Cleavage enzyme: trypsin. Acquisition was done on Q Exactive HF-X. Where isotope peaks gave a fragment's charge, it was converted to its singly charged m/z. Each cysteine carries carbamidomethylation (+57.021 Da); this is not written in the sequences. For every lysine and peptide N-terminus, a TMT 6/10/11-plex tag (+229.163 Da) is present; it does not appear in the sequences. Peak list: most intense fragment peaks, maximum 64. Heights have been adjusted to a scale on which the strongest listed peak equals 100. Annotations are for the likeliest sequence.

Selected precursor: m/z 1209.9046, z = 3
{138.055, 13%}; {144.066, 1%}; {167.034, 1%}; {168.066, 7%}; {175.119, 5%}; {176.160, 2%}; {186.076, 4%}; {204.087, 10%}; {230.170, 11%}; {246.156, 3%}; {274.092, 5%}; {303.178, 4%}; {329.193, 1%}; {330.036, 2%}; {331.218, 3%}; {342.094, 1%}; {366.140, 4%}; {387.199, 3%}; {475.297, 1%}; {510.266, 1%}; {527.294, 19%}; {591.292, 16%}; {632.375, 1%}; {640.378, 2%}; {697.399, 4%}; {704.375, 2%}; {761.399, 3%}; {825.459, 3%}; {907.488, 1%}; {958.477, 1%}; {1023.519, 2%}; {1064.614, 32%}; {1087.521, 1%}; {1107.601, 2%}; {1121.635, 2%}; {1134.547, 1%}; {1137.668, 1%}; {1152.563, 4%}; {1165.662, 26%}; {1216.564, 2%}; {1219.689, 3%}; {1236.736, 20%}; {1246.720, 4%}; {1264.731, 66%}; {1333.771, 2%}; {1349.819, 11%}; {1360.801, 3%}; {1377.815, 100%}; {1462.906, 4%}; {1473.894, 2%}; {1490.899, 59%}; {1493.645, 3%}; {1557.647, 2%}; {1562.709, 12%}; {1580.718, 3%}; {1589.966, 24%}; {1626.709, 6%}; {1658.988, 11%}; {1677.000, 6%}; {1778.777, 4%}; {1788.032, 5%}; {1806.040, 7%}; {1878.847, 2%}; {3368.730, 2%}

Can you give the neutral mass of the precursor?
In daltons, 3626.692, from (m/z − 1.00728) × 3.

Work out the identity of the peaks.
1377.815 → b8
1264.731 → b7
1490.899 → b9
1064.614 → b5
1165.662 → b6
1589.966 → b10
1236.736 → a7
527.294 → y5-CH4SO
591.292 → y5
1658.988 → b11-H2O
230.170 → intact tag
1349.819 → a8
1806.040 → b12
1677.000 → b11
1788.032 → b12-H2O
175.119 → y1
1246.720 → b7-H2O
697.399 → y7-CH4SO
1462.906 → a9
761.399 → y7
825.459 → y8-CH4SO
246.156 → y2
331.218 → b1
1360.801 → b8-NH3
1216.564 → y11-H3PO4
640.378 → y6-CH4SO
704.375 → y6
475.297 → b4^2
958.477 → y9-H3PO4
1137.668 → a6
329.193 → y3-CH4SO
1087.521 → y10-H3PO4

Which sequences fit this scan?
TFNKDTVIIVSEPS(+79.97)EDEES(+79.97)QGLPTM(+15.99)AR
Estimated probability: 0.98

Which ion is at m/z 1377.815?
The ion at m/z 1377.815 is b8, corresponding to the first 8 residues (TFNKDTVI), charge 1+.

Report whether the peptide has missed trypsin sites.
1 missed, following K4.